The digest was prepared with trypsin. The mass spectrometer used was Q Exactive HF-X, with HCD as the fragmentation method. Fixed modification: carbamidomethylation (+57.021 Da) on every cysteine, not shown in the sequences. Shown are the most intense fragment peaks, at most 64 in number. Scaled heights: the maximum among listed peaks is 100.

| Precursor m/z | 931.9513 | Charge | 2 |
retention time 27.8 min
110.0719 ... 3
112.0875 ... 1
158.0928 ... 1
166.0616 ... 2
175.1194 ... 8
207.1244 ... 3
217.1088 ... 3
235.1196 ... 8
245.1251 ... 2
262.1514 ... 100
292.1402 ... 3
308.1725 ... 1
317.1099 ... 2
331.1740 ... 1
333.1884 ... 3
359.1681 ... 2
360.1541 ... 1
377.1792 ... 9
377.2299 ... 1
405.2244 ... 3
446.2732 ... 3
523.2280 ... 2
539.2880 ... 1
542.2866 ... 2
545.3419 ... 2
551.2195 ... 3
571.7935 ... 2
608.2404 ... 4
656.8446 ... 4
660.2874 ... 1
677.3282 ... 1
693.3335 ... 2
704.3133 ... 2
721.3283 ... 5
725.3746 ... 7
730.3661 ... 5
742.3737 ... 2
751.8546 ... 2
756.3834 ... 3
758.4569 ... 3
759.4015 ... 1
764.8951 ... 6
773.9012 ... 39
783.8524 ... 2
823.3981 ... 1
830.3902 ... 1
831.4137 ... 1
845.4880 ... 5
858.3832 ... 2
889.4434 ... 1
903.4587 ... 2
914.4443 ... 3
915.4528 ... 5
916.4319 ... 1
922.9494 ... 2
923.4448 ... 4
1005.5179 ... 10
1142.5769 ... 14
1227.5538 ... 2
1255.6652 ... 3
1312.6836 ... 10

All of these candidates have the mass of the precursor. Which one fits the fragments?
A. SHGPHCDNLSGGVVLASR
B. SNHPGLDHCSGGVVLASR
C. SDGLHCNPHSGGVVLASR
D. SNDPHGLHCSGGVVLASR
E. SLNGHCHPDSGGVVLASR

D = SNDPHGLHCSGGVVLASR.

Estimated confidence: very strong, 99%
Annotation:
ion	m/z
imm H	110.0719
imm R-NH3	112.0875
y1-NH3	158.0928
y1	175.1194
internal PH-CO	207.1244
internal PH	235.1196
y2-NH3	245.1251
y2	262.1514
internal PHG	292.1402
internal HGL	308.1725
b3	317.1099
y3	333.1884
internal PHGL	405.2244
y4	446.2732
a5	523.2280
internal PHGLH	542.2866
y5	545.3419
b5	551.2195
y11 2+	571.7935
b6	608.2404
y13 2+	656.8446
a7	693.3335
b7	721.3283
y14 2+	725.3746
y8	758.4569
y15-H2O 2+	764.8951
y15 2+	773.9012
a8	830.3902
y16 2+	831.4137
y9	845.4880
b8	858.3832
parent-H2O 2+	922.9494
parent-NH3 2+	923.4448
y10	1005.5179
y11	1142.5769
y12	1255.6652
y13	1312.6836